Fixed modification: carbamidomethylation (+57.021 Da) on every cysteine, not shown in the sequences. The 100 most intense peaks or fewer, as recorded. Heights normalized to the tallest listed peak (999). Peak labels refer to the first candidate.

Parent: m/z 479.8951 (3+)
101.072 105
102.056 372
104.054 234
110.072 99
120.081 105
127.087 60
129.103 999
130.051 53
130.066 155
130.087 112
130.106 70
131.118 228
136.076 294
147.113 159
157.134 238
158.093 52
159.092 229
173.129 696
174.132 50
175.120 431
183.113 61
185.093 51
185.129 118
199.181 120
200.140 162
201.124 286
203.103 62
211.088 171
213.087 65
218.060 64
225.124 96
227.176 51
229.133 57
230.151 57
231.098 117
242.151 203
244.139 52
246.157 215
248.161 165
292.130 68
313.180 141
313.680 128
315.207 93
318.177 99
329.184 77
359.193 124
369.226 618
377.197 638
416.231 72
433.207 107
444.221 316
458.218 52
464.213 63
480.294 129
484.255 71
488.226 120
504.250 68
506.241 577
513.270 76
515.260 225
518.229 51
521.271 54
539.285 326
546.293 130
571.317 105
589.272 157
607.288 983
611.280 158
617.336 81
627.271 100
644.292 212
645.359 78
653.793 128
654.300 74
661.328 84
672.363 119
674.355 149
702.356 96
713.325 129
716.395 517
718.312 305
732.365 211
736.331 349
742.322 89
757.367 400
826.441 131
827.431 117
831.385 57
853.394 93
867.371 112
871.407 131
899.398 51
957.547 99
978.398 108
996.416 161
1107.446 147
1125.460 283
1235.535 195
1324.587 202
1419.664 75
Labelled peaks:
175.120  y1 +R
246.157  y2 +A
377.197  y3 +M
506.241  y4 +E
607.288  y5 +T
736.331  y6 +E
867.371  y7 +M
996.416  y8 +E
1125.460  y9 +E
1324.587  y11 +AK
185.129  b2 +IA
702.356  b6
158.093  y1-NH3
229.133  y2-NH3
488.226  y4-H2O
589.272  y5-H2O
978.398  y8-H2O
1107.446  y9-H2O
1235.535  y10-H2O
653.793  y11-H2O^2
157.134  a2
674.355  a6
329.184  AKE internal
518.229  KEEM internal
102.056  immonium E
104.054  immonium M
654.300  y11-H2O^2 M+1
First choice: IAKEEMETEMAR [confident]
Mods: none | Chemical formula: C58H100N16O22S2 | Theoretical neutral mass: 1436.6640 Da | Error: -0.3 ppm | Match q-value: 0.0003 | Protein match: Cysteine desulfurase IscS (iscS, A0AA42QW76) | Observed mass: 1436.663 Da | Residues the ladder does not order: none

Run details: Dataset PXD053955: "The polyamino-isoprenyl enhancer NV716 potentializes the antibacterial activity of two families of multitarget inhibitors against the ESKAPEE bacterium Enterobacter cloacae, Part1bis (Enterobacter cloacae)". The sample under study is from Enterobacter cloacae. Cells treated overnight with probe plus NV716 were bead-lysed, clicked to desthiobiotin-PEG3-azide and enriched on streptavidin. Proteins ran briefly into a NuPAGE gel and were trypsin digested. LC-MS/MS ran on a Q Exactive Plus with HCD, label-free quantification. Recorded for this sample: strain: ATCC 23355; material: cell lysate; extract: streptavidin enrichment of click-labelled proteins. The sample was digested using trypsin. The spectra were recorded on Q Exactive Plus. Charge deconvolution was applied to those fragments whose charge was readable.